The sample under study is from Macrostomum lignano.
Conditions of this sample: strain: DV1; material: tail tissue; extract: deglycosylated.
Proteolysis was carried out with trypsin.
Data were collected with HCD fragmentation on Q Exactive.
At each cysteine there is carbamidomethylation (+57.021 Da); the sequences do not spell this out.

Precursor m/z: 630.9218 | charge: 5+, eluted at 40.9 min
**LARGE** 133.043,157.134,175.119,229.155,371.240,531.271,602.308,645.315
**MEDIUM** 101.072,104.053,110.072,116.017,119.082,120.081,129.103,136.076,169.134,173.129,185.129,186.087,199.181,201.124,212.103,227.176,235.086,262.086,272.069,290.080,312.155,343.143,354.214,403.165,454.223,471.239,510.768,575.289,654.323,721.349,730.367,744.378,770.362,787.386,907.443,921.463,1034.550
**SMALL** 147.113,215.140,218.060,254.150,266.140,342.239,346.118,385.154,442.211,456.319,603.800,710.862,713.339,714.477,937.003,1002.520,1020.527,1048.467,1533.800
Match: ALADHHVYLEGTLLKPNMVTCGQACPVR (99%)
Modifications: only the fixed ones; Elemental formula: C136H220N40O40S3; Mass error: +4.9 ppm; Intensity explained: 77%; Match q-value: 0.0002; Measured neutral mass: 3149.573 Da; Order taken from the database: A1-L2, A3-H6, K15-N17, T20-C21, P26-V27
Matched peaks: 371.240 [y3] | 602.308 [y5] | 133.043 [Imm-C(cam)] | 531.271 [y4] | 175.119 [y1] | 157.134 [a2] | 645.315 [b6] | 136.076 [Imm-Y] | 101.072 [Imm-Q] | 199.181 [LL-CO internal] | 212.103 [PN internal] | 354.214 [y3-NH3] | 104.053 [Imm-M] | 343.143 [PNM internal] | 787.386 [y7] | 227.176 [LL internal] | 185.129 [b2] | 262.086 [TC internal] | 654.323 [b12++] | 575.289 [b10++] | 454.223 [b8++] | 201.124 [VT internal] | 186.087 [GQ internal] | 744.378 [b7] | 770.362 [y7-NH3] | 510.768 [b9++] | 110.072 [Imm-H] | 173.129 [VT-CO internal] | 730.367 [y6] | 471.239 [KPNM internal] | 907.443 [b8] | 1002.520 [b18++] | 442.211 [PNMV internal] | 266.140 [y4++] | 713.339 [y6-NH3] | 346.118 [CGQ internal] | 215.140 [TL internal] | 937.003 [b17++] | 1048.467 [y9] | 710.862 [b13++] | 218.060 [CG internal] | 456.319 [TLLK internal] | 603.800 [b11++] | 1533.800 [b14] | 1020.527 [b9]